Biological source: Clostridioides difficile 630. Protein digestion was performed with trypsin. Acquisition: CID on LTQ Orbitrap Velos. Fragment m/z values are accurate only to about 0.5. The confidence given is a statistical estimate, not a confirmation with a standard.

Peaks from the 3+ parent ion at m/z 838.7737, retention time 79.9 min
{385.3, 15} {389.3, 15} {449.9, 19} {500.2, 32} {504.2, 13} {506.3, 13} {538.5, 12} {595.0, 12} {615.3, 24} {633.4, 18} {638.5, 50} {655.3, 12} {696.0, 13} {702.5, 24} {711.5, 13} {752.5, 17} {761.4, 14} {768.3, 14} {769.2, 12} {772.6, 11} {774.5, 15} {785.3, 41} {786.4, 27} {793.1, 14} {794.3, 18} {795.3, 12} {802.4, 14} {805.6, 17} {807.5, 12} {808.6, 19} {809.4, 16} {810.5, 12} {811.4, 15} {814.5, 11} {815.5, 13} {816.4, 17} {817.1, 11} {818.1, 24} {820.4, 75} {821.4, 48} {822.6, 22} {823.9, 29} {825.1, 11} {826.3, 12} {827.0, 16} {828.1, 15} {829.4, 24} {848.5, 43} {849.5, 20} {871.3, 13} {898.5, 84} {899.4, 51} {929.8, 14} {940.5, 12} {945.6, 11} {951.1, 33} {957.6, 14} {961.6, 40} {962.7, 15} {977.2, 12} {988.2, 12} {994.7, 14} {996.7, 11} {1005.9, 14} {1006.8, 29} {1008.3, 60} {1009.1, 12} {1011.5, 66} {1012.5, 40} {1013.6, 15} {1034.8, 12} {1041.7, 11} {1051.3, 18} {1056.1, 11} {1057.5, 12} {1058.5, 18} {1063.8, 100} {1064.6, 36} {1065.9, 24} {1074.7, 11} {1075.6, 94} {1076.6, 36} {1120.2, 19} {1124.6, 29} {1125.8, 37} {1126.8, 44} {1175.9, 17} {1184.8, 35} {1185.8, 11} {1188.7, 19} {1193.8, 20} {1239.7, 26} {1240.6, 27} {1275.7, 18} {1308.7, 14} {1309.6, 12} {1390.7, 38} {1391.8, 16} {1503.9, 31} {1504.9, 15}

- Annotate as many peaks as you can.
  1063.8 (b19 2+), 1075.6 (y9), 898.5 (b8), 1011.5 (b9), 1008.3 (y18 2+), 899.4 (b8 isotope), 638.5 (y11 2+), 848.5 (y7), 785.3 (b7), 1012.5 (b9 isotope), 961.6 (y8), 1390.7 (y12), 1076.6 (y9 isotope), 1184.8 (b21 2+), 951.1 (y17 2+), 500.2 (b4), 1503.9 (y13), 1124.6 (b10), 1239.7 (b11), 615.3 (y5-H2O), 849.5 (y7 isotope), 1188.7 (y10), 1120.2 (b20 2+), 449.9 (b8 2+), 1058.5 (y9-NH3), 633.4 (y5), 1275.7 (y11), 752.5 (y13 2+), 1391.8 (y12 isotope), 385.3 (b3), 962.7 (y8 isotope), 389.3 (y3), 1504.9 (y13 isotope), 761.4 (y6), 1308.7 (b12-H2O), 711.5 (b13-H2O 2+), 506.3 (b9 2+), 504.2 (y4), 696.0 (y12 2+), 1309.6 (b12-H2O isotope), 595.0 (y10 2+)

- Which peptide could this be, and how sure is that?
  1. RLDDNGNIILDSINISKEDLEK [99%]

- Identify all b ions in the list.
  b3, b4, b7, b8, b9, b10, b11, b19, b20 and b21.